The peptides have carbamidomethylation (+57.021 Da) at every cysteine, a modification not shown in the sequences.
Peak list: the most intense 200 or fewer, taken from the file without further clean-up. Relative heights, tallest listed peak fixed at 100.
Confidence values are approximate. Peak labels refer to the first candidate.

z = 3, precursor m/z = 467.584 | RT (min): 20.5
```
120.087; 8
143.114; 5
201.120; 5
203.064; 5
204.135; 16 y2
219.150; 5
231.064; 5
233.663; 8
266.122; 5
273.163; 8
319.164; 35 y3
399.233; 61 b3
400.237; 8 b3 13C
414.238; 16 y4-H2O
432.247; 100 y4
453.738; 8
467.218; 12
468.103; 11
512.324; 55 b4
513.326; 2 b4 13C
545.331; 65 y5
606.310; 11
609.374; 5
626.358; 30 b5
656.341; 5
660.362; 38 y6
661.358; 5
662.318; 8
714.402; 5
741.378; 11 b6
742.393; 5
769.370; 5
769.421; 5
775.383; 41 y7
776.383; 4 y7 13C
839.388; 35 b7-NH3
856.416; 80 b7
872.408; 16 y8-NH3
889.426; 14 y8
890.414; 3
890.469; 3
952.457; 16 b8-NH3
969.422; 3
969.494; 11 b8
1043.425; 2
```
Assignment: RLEINDDILDGK [99%]
Modified residues: none
Matched intensity: 81%
Residues whose order the peaks leave open: R1-E3, G11-K12

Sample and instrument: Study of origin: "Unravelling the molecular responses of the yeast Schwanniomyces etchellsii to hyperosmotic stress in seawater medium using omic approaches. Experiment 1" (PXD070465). Proteolysis was carried out with trypsin. Spectra were acquired on TripleTOF 6600+.